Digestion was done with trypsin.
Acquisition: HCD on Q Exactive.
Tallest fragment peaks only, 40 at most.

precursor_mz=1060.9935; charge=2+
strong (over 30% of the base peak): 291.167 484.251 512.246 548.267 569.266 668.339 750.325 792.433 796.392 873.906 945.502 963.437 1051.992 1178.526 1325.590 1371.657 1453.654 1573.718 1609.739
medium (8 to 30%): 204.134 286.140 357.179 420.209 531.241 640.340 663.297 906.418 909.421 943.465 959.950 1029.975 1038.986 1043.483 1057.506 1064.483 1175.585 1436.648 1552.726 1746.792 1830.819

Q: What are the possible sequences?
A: TTTAHGVQFNTGGVSDQESGK
Match confidence: almost certain, 99%

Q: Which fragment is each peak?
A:
  204.13 y2
  286.14 b3-H2O
  291.17 y3
  357.18 b4-H2O
  420.21 y4
  484.25 a5
  512.25 b5
  531.24 y5-NH3
  548.27 y5
  569.27 b6
  640.34 a7
  663.30 y6
  668.34 b7
  750.33 y7
  796.39 b8
  873.91 y17^2
  906.42 y9
  909.42 y18^2
  943.47 b9
  959.95 y19^2
  963.44 y10
  1051.99 prec-H2O^2
  1057.51 b10
  1064.48 y11
  1178.53 y12
  1325.59 y13
  1371.66 b14
  1436.65 y14-NH3
  1453.65 y14
  1552.73 y15
  1573.72 b16
  1609.74 y16
  1746.79 y17
  1830.82 b18

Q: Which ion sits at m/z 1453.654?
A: m/z: 1453.654 | Ion: y14 | Description: the last 14 residues (QFNTGGVSDQESGK), charge 1+

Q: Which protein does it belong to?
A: Voltage-dependent anion-selective channel protein 3 (PSYICH_LOCUS10449, A0A9P0D3W2), residues 64 to 84.

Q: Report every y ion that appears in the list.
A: y2, y3, y4, y5, y6, y7, y9, y10, y11, y12, y13, y14, y15, y16, y17, y18 and y19.